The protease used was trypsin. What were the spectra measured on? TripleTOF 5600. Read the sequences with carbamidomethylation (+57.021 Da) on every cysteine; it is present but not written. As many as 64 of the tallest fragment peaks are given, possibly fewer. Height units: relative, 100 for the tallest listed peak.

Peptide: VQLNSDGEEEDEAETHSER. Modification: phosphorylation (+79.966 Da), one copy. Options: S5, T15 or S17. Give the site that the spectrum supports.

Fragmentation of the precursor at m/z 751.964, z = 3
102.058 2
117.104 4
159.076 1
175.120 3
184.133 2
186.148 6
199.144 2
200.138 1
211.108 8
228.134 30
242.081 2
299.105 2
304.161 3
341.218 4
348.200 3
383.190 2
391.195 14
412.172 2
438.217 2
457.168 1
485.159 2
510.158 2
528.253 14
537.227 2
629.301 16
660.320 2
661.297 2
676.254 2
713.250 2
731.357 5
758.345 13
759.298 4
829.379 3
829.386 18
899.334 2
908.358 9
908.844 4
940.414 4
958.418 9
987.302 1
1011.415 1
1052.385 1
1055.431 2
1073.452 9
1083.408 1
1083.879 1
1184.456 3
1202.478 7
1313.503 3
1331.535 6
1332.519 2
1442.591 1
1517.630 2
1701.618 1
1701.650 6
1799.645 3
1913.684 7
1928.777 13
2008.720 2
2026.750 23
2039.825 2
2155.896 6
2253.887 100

VQLNS(+79.97)DGEEEDEAETHSER, modified at S5. Checked against y5 at 629.301, y6 at 758.345 and y9 at 1073.452: S5 fits, no fit for T15. y3 at 391.195, y4 at 528.253 and y5 at 629.301 can be matched with the modification on S5, but not with it on S17.

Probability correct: 0.99
What each peak is:
y1: 175.120
y2: 304.161
y3: 391.195
y4: 528.253
y5: 629.301
y6: 758.345
y7: 829.379
y8: 958.418
y9: 1073.452
y9++: 537.227
y10: 1202.478
y11: 1331.535
y13++: 759.298
y15: 1799.645
y16: 1913.684
y17: 2026.750
y17+++: 676.254
b2: 228.134
b3: 341.218
b9: 1052.385
y8-H2O: 940.414
y9-H2O: 1055.431
y11-H2O: 1313.503
y12-H2O: 1442.591
y15-H3PO4: 1701.650
y16-H3PO4++: 908.358
y17-H3PO4: 1928.777
y17-H2O: 2008.720
b2-NH3: 211.108
a2: 200.138
p: 2253.887
internal LNS(+79.97)D: 510.158